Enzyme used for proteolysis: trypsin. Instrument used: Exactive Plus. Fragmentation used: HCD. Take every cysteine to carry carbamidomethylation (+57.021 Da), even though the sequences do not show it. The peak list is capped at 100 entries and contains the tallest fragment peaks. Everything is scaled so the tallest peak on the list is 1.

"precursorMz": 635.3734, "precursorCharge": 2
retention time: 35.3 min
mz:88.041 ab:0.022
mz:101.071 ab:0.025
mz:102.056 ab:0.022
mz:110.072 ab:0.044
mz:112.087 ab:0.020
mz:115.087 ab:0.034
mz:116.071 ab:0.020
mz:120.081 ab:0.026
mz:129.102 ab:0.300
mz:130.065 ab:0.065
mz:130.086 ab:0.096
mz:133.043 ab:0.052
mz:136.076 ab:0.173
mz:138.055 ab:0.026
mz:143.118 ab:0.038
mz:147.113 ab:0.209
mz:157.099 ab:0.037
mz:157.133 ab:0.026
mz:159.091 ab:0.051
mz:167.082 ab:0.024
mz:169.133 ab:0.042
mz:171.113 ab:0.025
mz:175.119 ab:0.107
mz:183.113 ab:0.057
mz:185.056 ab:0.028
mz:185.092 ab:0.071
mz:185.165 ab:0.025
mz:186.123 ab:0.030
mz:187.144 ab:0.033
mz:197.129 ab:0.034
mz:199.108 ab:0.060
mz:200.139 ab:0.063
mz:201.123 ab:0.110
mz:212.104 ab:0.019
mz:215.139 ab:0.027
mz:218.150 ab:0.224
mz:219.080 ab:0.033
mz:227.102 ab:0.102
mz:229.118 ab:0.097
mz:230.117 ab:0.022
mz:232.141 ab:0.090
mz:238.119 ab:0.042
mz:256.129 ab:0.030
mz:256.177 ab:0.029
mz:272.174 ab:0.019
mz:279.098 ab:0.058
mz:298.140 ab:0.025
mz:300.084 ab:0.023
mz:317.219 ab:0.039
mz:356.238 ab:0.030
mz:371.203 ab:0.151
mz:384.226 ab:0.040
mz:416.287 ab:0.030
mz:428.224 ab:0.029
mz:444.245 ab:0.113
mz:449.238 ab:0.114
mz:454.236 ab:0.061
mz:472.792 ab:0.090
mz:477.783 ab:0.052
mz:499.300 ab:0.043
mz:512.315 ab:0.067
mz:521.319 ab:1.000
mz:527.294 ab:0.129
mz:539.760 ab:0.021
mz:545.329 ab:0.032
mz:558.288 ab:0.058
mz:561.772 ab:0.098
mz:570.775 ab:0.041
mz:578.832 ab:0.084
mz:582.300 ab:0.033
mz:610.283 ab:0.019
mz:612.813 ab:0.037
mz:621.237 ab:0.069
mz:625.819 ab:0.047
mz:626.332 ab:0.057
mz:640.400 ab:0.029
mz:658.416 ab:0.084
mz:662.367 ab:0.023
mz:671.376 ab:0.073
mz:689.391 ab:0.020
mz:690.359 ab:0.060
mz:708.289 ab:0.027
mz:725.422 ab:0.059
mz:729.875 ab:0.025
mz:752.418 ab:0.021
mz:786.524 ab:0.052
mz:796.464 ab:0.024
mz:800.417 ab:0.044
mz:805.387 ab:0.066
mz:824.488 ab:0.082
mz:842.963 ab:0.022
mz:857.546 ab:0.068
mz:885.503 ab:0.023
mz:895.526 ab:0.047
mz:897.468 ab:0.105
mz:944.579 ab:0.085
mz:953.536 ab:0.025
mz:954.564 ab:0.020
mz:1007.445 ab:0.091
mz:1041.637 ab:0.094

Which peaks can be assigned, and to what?
147.113: y1; 218.150: y2; 317.219: y3; 416.287: y4; 545.329: y5; 658.416: y6; 857.546: y8; 944.579: y9; 472.792: y9(2+); 1041.637: y10; 521.319: y10(2+); 578.832: y11(2+); 229.118: b2; 725.422: b7; 953.536: b9; 129.102: y1-H2O; 130.086: y1-NH3; 200.139: y2-H2O; 640.400: y6-H2O; 512.315: y10-H2O(2+); 201.123: a2; 238.119: int PSA-H2O; 256.129: int PSA; 384.226: int PSAK; 102.056: Imm-E

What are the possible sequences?
IDPSAKLEVVAK
Confidence in the match: confident, 99%

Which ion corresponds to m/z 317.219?
Ion: y3. m/z: 317.219. Corresponds to the last 3 residues (VAK), charge 1+.

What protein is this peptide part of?
Pyruvate, phosphate dikinase (Moth_0607, Q2RKV2), residues 382 to 393 (shared; other genes: 1).

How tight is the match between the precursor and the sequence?
Theoretical m/z 635.3743; mass error -1.4 ppm.